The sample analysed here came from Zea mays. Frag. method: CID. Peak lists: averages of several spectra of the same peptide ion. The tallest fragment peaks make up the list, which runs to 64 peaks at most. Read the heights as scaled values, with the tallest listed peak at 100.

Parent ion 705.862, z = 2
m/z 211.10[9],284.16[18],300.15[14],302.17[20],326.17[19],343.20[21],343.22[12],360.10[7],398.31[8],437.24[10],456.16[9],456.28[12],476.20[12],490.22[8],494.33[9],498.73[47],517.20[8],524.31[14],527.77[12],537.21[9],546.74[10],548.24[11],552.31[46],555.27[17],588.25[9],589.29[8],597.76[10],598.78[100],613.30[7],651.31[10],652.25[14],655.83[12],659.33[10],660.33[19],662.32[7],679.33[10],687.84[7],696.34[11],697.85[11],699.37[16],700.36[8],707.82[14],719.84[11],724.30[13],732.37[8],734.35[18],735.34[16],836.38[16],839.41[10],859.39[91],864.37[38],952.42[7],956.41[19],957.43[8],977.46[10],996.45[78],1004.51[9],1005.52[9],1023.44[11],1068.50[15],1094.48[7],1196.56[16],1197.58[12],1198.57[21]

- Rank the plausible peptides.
  TLSIHC[Carbamidomethyl]NELPAR (99%)

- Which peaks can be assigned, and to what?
    284.16 b3-H2O
  302.17 b3
  326.17 y3-NH3
  343.20 y3
  456.28 y4
  490.22 y8-NH3²⁺
  498.73 y8²⁺
  517.20 internal-C[Carbamidomethyl]NEL
  524.31 a5
  552.31 b5
  555.27 y9²⁺
  598.78 y10²⁺
  699.37 y6
  700.36 y6 isotope
  859.39 y7
  996.45 y8
  1068.50 b9
  1196.56 y10
  1197.58 y10 isotope

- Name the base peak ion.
  m/z 598.78 is identified as y10²⁺, representing the last 10 residues (SIHCNELPAR), charge 2+.

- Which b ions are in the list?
  b3, b5 and b9.